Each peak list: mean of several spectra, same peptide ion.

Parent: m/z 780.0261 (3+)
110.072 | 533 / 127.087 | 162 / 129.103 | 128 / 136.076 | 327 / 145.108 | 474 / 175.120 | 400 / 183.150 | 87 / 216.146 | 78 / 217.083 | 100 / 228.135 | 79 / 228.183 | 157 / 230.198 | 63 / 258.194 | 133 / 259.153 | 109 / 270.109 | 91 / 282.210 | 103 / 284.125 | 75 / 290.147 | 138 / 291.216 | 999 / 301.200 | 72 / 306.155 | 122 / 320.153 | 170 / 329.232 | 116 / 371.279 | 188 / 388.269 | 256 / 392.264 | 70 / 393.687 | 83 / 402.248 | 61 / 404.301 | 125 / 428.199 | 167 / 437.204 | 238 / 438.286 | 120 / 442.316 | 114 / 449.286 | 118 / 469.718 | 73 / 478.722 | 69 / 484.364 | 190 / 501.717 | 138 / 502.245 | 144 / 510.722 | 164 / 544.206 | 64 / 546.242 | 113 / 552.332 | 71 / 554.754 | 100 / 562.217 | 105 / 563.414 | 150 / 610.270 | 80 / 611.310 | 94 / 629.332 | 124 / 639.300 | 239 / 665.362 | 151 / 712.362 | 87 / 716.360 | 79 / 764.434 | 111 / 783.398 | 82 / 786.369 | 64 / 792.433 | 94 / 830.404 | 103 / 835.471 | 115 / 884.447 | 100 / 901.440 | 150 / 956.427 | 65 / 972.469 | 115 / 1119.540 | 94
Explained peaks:
175.120  y1 +R
290.147  y2 +D
629.332  y5 +PIE
716.360  y6 +S
830.404  y7 +N
901.440  y8 +A
972.469  y9 +A
1119.540  y10 +F
259.153  b1 +(itraq4)-N
502.245  b3 +EN
639.300  b4 +H
320.153  b4^2
786.369  b5 +F
393.687  b5^2
437.204  b6^2 +S
510.722  b7^2 +M(ox)
546.242  b8^2 +A
610.270  b9^2 +Q
428.199  b6-18^2
956.427  b7-64
501.717  b7-18^2
611.310  a4
110.072  Imm-H
145.108  whole tag
Proposed peptide: (itraq4)-NENHFSM(ox)AQFAANSPIEDR (confidence 99%)
Bond coverage: 15 of 18

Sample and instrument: In terms of species, the sample is from Plasmodium falciparum. Fragmentation was done with HCD.